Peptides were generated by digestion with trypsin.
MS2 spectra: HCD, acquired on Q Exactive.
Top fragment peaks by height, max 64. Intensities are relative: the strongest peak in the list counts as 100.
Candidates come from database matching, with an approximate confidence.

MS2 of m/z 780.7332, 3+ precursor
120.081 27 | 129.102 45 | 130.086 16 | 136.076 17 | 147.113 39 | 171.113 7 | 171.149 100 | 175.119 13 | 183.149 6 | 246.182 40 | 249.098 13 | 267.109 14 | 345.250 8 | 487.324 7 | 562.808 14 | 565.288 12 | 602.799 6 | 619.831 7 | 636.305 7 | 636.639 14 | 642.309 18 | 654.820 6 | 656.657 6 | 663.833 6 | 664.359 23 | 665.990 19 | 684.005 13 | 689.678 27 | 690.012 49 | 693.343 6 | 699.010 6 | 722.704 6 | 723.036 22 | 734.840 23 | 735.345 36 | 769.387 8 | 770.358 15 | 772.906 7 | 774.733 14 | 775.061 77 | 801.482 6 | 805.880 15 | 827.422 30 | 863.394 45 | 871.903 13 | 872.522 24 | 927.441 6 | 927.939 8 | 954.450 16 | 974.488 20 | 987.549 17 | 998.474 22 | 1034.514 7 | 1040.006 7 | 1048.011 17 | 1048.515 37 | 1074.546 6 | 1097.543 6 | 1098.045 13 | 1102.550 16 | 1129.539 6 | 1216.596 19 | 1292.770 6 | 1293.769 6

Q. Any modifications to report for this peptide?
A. No.

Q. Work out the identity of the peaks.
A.
147.113,y1 +K
246.182,y2 +V
345.250,y3 +V
487.324,y5 +AA
801.482,y8 +ADK
872.522,y9 +A
987.549,y10 +D
562.808,y11++ +H
619.831,y12++ +N
565.288,b5
664.359,b6 +V
827.422,b7 +Y
974.488,b8 +F
1102.550,b9 +Q
1216.596,b10 +N
734.840,b12++ +HD
770.358,b13++ +A
805.880,b14++ +A
863.394,b15++ +D
927.441,b16++ +K
998.474,b18++ +AA
1048.011,b19++ +V
1097.543,b20++ +V
129.102,y1-H2O
130.086,y1-NH3
954.450,b17-NH3++
774.733,precursor-H2O+++
775.061,precursor-NH3+++
171.113,internal AV
120.081,imm(F)
136.076,imm(Y)
735.345,b12++ isotope
927.939,b16++ isotope
1048.515,b19++ isotope
1098.045,b20++ isotope

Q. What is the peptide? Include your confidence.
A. RGFGFVYFQNHDAADKAAVVK - 0.99

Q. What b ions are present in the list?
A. b5, b6, b7, b8, b9, b10, b12, b13, b14, b15, b16, b18, b19 and b20.

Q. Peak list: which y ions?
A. y1, y2, y3, y5, y8, y9, y10, y11 and y12.

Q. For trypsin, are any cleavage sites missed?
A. Missed cleavages: 2; C-terminal to R1 and K16.